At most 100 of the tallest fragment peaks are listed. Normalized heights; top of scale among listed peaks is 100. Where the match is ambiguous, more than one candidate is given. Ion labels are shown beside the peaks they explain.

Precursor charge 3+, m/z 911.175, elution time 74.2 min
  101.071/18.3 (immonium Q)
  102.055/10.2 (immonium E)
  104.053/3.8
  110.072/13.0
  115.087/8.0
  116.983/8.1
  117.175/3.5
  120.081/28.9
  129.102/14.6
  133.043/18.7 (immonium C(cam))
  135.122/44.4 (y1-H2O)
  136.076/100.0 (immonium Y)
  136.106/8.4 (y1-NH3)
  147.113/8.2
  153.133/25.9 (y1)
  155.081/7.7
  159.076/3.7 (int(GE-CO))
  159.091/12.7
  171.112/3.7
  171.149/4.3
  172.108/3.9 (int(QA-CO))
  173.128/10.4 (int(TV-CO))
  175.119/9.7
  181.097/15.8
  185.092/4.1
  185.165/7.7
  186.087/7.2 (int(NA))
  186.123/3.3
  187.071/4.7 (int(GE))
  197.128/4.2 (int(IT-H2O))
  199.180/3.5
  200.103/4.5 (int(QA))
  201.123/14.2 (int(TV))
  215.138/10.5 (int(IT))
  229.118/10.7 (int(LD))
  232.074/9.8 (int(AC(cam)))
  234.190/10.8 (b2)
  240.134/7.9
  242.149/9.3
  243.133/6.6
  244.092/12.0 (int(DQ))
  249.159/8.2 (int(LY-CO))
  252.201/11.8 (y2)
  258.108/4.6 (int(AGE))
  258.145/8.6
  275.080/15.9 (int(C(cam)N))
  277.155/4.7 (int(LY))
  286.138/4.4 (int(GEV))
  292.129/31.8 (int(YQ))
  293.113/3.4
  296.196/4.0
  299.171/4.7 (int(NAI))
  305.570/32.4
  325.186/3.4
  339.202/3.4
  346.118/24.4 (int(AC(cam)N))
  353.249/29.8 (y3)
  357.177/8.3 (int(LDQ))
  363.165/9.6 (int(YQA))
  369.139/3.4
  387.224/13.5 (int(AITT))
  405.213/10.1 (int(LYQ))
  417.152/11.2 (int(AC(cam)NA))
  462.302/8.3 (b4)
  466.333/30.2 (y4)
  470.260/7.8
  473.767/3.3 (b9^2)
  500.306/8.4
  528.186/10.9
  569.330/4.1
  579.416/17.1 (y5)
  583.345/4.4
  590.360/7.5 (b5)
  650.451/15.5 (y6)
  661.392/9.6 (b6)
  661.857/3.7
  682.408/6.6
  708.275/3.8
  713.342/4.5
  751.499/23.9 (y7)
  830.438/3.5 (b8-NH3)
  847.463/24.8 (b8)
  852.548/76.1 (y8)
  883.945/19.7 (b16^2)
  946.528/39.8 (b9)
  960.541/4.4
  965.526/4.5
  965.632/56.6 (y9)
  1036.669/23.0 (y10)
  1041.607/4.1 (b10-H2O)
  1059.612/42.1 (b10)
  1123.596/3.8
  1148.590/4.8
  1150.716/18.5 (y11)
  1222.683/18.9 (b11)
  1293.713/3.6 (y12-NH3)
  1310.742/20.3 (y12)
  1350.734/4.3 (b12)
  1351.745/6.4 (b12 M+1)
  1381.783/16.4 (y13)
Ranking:
1) VK(+6)LDQAGEVLYQAC(cam)NAITTAILTVK(+6) [99%]
Chemical formula: C108[13C]12H203N31O38S
Share of listed intensity explained: 76%
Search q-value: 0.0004
Precursor neutral mass: 2730.503 Da
Order not shown by the fragments: V1-K2, L3-D4, G7-E8

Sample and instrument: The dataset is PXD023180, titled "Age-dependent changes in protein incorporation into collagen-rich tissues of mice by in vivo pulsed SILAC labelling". Species sampled: Mus musculus. Conditions of this sample: treatment: pulsed SILAC heavy lysine diet. Protease used: trypsin. Fragmentation mode: HCD.